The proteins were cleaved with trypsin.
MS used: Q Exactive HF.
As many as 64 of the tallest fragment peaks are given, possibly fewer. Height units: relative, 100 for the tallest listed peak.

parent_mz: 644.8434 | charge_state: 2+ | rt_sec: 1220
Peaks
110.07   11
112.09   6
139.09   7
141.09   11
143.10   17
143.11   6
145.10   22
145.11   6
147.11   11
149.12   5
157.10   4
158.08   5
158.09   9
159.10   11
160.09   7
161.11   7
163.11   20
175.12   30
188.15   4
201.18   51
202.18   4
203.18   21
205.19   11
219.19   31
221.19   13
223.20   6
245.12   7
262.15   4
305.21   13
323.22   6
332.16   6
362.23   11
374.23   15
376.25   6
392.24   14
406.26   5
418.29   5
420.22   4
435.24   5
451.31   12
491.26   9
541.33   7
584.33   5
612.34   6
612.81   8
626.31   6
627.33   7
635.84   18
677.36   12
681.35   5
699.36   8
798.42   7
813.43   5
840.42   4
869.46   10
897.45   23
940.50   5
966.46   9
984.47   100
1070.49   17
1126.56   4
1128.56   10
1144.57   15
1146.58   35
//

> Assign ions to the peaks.
| m/z | ion |
|---|---|
| 175.12 | y1 |
| 262.15 | y2 |
| 420.22 | y4 |
| 491.26 | y5 |
| 677.36 | y7 |
| 840.42 | y8 |
| 897.45 | y9 |
| 392.24 | b1 |
| 612.34 | b3 |
| 699.36 | b4 |
| 798.42 | b5 |
| 869.46 | b6 |
| 940.50 | b7 |
| 158.09 | y1-17 |
| 245.12 | y2-17 |
| 332.16 | y3-17 |
| 681.35 | b4-18 |
| 584.33 | a3 |
| 635.84 | parent-18^2 |
| 112.09 | R-17 immonium |

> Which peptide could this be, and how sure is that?
1. (+304.21)-SGYSVAASSR (confidence 99%)

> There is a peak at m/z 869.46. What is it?
The ion observed at m/z 869.46 is b6. It represents the first 6 residues (SGYSVA), charge 1+.

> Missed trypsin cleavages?
No site was missed.

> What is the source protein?
Uncharacterized protein (C7M84_002119, A0A3R7MDS9), residues 271 to 280 (shared; other genes: 1).